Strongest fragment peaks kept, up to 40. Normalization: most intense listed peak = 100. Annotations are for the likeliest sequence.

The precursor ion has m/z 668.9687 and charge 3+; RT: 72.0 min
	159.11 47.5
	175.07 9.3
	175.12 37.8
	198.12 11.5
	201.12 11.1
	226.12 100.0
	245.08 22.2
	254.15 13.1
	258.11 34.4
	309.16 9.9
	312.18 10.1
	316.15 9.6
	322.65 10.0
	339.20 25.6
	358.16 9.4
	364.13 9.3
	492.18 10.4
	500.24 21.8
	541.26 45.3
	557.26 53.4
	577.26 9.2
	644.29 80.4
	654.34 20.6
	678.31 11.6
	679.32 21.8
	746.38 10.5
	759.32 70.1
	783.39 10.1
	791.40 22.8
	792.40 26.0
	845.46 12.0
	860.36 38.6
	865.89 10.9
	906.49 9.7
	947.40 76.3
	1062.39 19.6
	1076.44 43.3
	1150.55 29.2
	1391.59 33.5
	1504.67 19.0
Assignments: 175.12 = y1 +R, 312.18 = y2 +H, 500.24 = y4 +GM, 557.26 = y5 +G, 644.29 = y6 +S, 322.65 = y6++, 759.32 = y7 +D, 860.36 = y8 +T, 947.40 = y9 +S, 1076.44 = y10 +E, 1391.59 = y13 +SDI, 1504.67 = y14 +I, 577.26 = y16+++ +PQ, 175.07 = b2 +SS, 258.11 = b3-H2O, 198.12 = internal-PQ-CO, 201.12 = internal-IS, 226.12 = internal-PQ, 316.15 = internal-ISD, 339.20 = internal-PQI, 358.16 = internal-DIE, 541.26 = internal-PQISD, 654.34 = internal-PQISDI
Peptide call: SSTPQISDIESTDSGGMHR [near certain, 99%]
Chemical formula: C79H129N25O34S | Theoretical neutral mass: 2003.8854 Da | Mass error: -0.6 ppm | Matched intensity: 72% | Bond coverage: 13 of 18 | Measured neutral mass: 2003.884 Da

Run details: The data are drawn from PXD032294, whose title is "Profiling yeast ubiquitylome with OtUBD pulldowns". Organism: Saccharomyces cerevisiae. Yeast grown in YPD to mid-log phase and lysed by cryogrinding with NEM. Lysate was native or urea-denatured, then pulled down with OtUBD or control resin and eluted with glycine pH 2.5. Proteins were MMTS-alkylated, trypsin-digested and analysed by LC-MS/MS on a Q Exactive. Sample details: material: whole cell lysate, affinity pulldown eluate; medium: YPD; time: mid-exponential phase. Peptides were generated by digestion with trypsin. Which instrument? Q Exactive.